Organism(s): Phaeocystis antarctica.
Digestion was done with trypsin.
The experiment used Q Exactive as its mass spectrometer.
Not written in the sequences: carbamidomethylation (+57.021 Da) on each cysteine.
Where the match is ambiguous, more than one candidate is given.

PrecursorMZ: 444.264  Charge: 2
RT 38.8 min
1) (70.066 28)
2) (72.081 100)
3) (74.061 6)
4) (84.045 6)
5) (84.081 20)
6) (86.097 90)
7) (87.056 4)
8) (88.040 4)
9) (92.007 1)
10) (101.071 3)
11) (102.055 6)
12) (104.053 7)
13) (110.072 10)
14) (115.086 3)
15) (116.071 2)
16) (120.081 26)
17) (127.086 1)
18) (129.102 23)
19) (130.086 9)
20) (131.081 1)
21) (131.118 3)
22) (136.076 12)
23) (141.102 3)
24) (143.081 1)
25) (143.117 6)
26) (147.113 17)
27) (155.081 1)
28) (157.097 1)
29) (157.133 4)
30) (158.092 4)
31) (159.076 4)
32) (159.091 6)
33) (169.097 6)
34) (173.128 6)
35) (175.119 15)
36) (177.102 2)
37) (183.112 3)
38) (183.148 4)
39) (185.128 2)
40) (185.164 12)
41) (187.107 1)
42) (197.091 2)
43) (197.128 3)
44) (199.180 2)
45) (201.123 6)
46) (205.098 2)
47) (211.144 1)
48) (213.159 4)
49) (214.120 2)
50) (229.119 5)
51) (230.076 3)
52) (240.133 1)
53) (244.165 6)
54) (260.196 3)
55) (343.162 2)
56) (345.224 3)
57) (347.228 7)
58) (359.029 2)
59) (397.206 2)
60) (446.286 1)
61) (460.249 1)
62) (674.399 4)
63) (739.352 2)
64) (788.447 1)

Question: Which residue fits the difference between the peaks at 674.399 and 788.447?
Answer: A gap of 114.048 fits asparagine (N), residue mass 114.043.

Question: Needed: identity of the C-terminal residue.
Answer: Lysine (K).

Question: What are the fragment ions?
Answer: [(147.11, "y1 +K"), (260.20, "y2 +L"), (347.23, "y3 +S"), (674.40, "y6 +DLV"), (788.45, "y7 +N"), (214.12, "b2 +VN"), (129.10, "y1-H2O"), (130.09, "y1-NH3"), (197.09, "b2-NH3"), (169.10, "int. VS-H2O"), (173.13, "int. SL-CO"), (183.11, "int. SL-H2O"), (185.16, "int. LV-CO"), (187.11, "int. VS"), (201.12, "int. SL"), (213.16, "int. LV"), (229.12, "int. DL"), (230.08, "int. ND"), (343.16, "int. NDL"), (72.08, "imm(V)"), (84.08, "imm(K-NH3)"), (86.10, "imm(L/I)"), (87.06, "imm(N)"), (88.04, "imm(D)")]

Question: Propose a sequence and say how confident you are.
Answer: VNDLVSLK
Confidence: high, 95%